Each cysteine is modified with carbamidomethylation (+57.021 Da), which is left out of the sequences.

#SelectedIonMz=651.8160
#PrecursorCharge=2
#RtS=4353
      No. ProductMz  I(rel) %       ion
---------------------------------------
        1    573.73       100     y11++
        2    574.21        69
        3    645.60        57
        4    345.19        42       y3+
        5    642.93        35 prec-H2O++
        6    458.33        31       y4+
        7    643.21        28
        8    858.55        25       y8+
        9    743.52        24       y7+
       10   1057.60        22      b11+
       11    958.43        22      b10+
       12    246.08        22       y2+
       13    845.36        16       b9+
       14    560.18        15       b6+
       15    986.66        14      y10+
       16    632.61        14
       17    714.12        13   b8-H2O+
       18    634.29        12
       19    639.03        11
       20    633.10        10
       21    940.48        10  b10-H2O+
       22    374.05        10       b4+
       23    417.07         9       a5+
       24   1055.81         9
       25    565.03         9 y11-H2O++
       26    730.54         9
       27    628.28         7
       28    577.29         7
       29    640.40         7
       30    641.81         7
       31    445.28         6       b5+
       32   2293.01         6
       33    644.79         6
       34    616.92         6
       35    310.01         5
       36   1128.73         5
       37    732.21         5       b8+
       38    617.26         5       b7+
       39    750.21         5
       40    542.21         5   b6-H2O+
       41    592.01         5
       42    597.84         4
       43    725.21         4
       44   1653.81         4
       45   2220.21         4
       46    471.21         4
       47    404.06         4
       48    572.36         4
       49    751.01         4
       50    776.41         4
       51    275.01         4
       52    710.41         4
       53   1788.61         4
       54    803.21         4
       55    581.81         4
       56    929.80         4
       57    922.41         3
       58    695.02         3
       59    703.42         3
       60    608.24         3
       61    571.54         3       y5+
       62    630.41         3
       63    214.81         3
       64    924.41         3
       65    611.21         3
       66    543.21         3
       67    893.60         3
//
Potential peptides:
  GVCGADGDIIVAR (99%)
Modified residues: only the fixed ones
Molecular formula: C53H91N17O19S
Calculated monoisotopic mass: 1301.6398 Da
Precursor mass error: -17.1 ppm
Cleavages seen: 10 of 12
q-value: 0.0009
Source protein: Carbon monoxide dehydrogenase (cooS, A0A975GQA3)
Species: Desulfonema magnum
Measured neutral mass: 1301.617 Da
Stretches of unproven order: G1-V2, A12-R13

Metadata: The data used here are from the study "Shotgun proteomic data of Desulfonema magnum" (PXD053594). This sample is of Desulfonema magnum str. Montpellier origin. The sample: material: cells; medium: 4-hydroxybenzoate; extract: whole-cell lysate, in-solution tryptic digest (shotgun). Protein cleavage by trypsin. Instrument used: Bruker Daltonics amaZon series. Low-resolution MS/MS; allow 0.5 m/z on fragment masses.